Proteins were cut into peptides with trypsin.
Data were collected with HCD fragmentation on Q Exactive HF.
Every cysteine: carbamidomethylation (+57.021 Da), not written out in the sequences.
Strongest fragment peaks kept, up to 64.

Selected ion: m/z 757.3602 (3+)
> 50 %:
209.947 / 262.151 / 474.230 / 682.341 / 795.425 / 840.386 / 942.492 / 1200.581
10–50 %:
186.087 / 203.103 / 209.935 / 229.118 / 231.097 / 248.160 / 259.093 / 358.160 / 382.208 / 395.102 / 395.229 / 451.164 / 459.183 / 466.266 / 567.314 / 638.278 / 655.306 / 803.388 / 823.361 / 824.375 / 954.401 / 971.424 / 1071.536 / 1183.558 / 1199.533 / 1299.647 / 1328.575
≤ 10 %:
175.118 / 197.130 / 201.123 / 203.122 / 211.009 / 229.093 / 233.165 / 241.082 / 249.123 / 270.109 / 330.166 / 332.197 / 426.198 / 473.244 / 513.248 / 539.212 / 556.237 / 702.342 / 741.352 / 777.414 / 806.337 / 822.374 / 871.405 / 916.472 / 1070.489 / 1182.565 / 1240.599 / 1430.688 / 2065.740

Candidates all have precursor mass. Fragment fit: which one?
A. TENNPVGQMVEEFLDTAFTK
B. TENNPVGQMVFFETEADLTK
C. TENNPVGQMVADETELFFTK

The answer is A. Matching the b and y ions to the spectrum gives 20 for A, 12 for B and 12 for C.

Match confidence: 99%
Peak annotations: 186.087 (int(GQ)); 197.130 (int(PV)); 201.123 (int(VE-CO)); 203.103 (a_2); 229.093 (int(NN)); 229.118 (int(VE)); 231.097 (b_2); 241.082 (int(EE-H2O)); 248.160 (y_2); 249.123 (int(FT)); 259.093 (int(EE)); 330.166 (int(LDT)); 358.160 (int(VEE)); 382.208 (int(PVGQ)); 395.229 (y_3); 459.183 (b_4); 466.266 (y_4); 513.248 (int(PVGQM)); 539.212 (b_5-NH3); 556.237 (b_5); 567.314 (y_5); 638.278 (b_6-NH3); 655.306 (b_6); 682.341 (y_6); 777.414 (y_7-H2O); 795.425 (y_7); 822.374 (b_8-H2O); 823.361 (b_8-NH3); 840.386 (b_8); 942.492 (y_8); 954.401 (b_9-NH3); 971.424 (b_9); 1070.489 (b_10); 1071.536 (y_9); 1182.565 (y_10-H2O); 1183.558 (y_10-NH3); 1199.533 (b_11); 1200.581 (y_10); 1299.647 (y_11); 1328.575 (b_12); 1430.688 (y_12)